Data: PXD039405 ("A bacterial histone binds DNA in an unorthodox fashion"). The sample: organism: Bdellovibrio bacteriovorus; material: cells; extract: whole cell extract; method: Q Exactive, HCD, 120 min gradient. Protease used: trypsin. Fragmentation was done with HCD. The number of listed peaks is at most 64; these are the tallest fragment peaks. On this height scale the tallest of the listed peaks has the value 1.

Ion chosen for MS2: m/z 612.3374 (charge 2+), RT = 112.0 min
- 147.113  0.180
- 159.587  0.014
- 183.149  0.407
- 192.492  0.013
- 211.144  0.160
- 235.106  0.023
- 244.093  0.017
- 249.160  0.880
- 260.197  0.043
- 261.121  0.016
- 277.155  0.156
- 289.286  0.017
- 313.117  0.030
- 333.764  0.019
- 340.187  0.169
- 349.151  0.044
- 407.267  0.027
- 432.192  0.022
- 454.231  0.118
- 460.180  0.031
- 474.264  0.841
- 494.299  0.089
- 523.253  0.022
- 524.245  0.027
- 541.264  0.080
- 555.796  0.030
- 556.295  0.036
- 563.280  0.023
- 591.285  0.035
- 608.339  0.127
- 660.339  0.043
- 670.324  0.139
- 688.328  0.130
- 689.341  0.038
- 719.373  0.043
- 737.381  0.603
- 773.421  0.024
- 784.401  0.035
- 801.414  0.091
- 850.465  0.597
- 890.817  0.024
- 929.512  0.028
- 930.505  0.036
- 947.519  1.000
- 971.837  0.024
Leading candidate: IYPLENSFIK
Probability correct: 90%
Close rivals: LYPLENSFIK [10%]
The I/L forms fit the peaks equally well.
Chemical formula: C59H90N12O16
Calculated mass: 1222.6598 Da
Precursor error: +0.4 ppm
Share of listed intensity explained: 89%
Bonds covered: 9 of 9
Measured neutral mass: 1222.660 Da
Residues whose order the peaks leave open: none
Ions assigned for the first candidate: y_1 at 147.113 | int. PL-CO at 183.149 | int. PL at 211.144 | int. SF at 235.106 | int. EN at 244.093 | a_2 at 249.160 | y_2 at 260.197 | int. YP at 261.121 | b_2 at 277.155 | int. PLE at 340.187 | int. NSF at 349.151 | y_3 at 407.267 | int. PLEN at 454.231 | y_8²⁺ at 474.264 | y_4 at 494.299 | int. PLENS at 541.264 | y_9²⁺ at 555.796 | y_9²⁺ 13C at 556.295 | y_5 at 608.339 | int. PLENSF at 688.328 | y_6-H2O at 719.373 | y_6 at 737.381 | y_7 at 850.465 | y_8-H2O at 929.512 | y_8 at 947.519